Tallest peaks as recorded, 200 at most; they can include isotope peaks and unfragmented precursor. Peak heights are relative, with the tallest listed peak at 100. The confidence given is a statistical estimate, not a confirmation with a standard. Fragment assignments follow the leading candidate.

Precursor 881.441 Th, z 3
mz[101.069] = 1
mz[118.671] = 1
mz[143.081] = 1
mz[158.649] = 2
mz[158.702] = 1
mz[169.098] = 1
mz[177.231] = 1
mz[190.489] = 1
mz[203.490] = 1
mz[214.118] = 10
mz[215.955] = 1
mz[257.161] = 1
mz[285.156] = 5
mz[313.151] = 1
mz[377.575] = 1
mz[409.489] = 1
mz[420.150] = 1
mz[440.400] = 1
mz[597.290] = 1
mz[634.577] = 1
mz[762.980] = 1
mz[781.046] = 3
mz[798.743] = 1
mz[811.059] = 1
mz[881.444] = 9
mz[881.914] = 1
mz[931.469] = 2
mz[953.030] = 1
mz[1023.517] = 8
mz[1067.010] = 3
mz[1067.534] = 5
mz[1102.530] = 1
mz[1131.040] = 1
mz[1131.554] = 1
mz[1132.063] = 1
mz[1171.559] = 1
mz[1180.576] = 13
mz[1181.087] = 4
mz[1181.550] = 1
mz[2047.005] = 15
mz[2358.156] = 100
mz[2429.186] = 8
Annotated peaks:
* 143.081 = b2
* 169.098 = int AP
* 214.118 = b3
* 257.161 = a4
* 285.156 = b4
* 313.151 = int PGAS
* 597.290 = b8
* 881.444 = p 3+
* 931.469 = y19 2+
* 1023.517 = y21 2+
* 1102.530 = y23 2+
* 2358.156 = y25
* 2429.186 = y26
Call: AAAAPGASPSPGGDAAWSEAGPGPRPLAR, 90%
Modifications: none; Molecular formula: C114H176N36O37; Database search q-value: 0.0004; Stretches of unproven order: P5-G6, A7-S8, P9-S10, P11-R29

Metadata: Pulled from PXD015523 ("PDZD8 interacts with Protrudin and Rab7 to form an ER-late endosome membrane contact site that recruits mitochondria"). This one is from Homo sapiens. The study identifies interaction partners of the ER protein PDZD8 and of Protrudin (ZFYVE27) to characterise an ER–late endosome membrane contact site. Endogenous proteins were immunoprecipitated from crosslinked HCT116 cells with anti-PDZD8 or anti-Protrudin antibodies, or without antibody as control, in three biological replicates each, and analysed by label-free mass spectrometry. Experimental condition: strain: HCT116; material: cells; treatment: DSP crosslinking; extract: immunoprecipitation, on-bead tryptic digest. Enzyme: trypsin. Data were collected on Q Exactive Plus. The peak lists were processed by MaxQuant, which moves fragments of known charge to their 1+ m/z.